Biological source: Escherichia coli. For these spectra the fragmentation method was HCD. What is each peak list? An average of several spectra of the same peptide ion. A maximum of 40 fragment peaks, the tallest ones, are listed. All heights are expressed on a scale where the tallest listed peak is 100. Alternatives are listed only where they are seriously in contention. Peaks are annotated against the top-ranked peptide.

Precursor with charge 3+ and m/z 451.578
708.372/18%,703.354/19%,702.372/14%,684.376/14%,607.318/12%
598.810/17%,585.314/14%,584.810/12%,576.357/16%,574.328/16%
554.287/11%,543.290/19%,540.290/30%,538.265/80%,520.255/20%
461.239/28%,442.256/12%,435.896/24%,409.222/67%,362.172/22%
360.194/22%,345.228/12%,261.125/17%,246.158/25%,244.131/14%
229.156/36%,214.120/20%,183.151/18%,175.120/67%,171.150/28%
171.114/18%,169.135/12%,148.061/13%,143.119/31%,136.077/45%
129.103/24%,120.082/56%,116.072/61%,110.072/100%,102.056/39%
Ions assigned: 538.27: y4 | 409.22: y3 | 175.12: y1 | 136.08: imm. Y | 102.06: imm. E | 461.24: b4 | 246.16: y2 | 360.19: internal PYV | 362.17: b3 | 520.26: y4-H2O | 171.11: a2 | 708.37: y6 | 261.13: y4-NH3++ | 574.33: b5 | 684.38: b7-H2O
Possible peptides:
1) TPYVIAGLEYAR: 99%
Bond coverage: 8 of 11
Protein match: N-acetylmuramic acid 6-phosphate etherase (murQ, P76535)